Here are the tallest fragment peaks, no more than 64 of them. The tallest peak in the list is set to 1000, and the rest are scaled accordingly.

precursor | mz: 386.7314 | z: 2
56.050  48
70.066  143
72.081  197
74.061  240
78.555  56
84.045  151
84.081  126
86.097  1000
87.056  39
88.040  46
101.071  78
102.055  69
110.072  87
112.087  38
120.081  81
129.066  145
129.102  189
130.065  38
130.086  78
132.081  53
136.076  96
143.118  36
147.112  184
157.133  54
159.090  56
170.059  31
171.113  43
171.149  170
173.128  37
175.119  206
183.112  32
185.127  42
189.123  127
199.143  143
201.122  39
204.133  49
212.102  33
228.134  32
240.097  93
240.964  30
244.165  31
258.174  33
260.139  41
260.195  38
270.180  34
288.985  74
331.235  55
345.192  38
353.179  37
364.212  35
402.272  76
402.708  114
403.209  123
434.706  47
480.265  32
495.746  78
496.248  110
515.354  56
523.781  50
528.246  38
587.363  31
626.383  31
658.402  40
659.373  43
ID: EQLAALK - 70%; alternatively QELAAIK - 10%; alternatively QEIAALK - 10%; alternatively something else - 10%
Peaks accounted for for the leading candidate:
- L/I immonium, 86.097
- y(1)-H2O, 129.102
- y(1), 147.112
- E-H2O immonium, 84.045
- K-NH3 immonium, 84.081
- b(5)-NH3, 496.248
- b(2)-H2O, 240.097
- y(1)-NH3, 130.086
- Q immonium, 101.071
- y(4), 402.272
- a(1), 102.055
- y(5), 515.354
- y(3), 331.235
- y(2), 260.195
- b(3)-H2O, 353.179
- y(6)-NH3, 626.383

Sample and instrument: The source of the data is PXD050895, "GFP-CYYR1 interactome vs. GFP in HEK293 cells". The analysed material came from Homo sapiens. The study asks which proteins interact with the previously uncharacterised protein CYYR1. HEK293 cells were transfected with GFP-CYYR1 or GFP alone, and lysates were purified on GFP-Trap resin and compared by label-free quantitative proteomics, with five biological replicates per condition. Sample conditions: strain: HEK293; material: cell lysate; extract: GFP-Trap affinity pull-down. Protease for the digest: trypsin. How were the spectra acquired? On Q Exactive HF-X, using HCD.